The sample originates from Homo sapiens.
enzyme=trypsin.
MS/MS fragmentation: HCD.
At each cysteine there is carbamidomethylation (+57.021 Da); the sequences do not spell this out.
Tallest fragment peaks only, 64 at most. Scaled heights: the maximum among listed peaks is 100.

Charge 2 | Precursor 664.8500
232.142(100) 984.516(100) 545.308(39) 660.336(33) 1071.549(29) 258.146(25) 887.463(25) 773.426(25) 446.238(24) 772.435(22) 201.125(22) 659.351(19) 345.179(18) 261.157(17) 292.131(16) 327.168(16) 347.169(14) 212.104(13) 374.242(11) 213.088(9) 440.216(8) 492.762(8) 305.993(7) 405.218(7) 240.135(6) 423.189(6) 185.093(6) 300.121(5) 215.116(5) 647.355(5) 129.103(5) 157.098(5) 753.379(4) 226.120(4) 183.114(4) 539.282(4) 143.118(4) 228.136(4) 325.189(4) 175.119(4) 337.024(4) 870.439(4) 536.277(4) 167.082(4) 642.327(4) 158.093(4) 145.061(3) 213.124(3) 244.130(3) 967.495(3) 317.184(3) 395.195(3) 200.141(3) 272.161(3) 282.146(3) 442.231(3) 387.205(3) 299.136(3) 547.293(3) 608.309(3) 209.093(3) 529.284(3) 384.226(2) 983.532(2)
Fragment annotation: 175.119 y1 +R, 232.142 y2 +G, 347.169 y3 +D, 446.238 y4 +V, 545.308 y5 +V, 659.351 y6 +N, 772.435 y7 +L, 887.463 y8 +N[Deamidated], 984.516 y9 +P, 492.762 y9^2, 1071.549 y10 +S, 536.277 y10^2, 145.061 b2 +SG, 258.146 b3 +I, 345.179 b4 +S, 442.231 b5 +P, 158.093 y1-17, 215.116 y2-17, 642.327 y6-17, 870.439 y8-17, 967.495 y9-17, 240.135 b3-18, 327.168 b4-18, 317.184 a4, 157.098 SP-28 internal, 167.082 SP-18 internal, 183.114 IS-18 internal, 185.093 SP internal, 200.141 LN-28 internal, 201.125 IS internal, 213.088 PN[Deamidated] internal, 228.136 LN internal, 300.121 SPN[Deamidated] internal, 440.216 PN[Deamidated]LN internal, 539.282 PN[Deamidated]LNV internal
Top candidate: SGISPN[Deamidated]LNVVDGR
P(correct): 0.55
Lower-ranked matches: SGISPNLN[Deamidated]VVDGR (0.40)
The peaks do not settle the modification site.
Source protein: Spindle assembly abnormal protein 6 homolog (SASS6, Q6UVJ0)
Location: 507-519
Taxon: Homo sapiens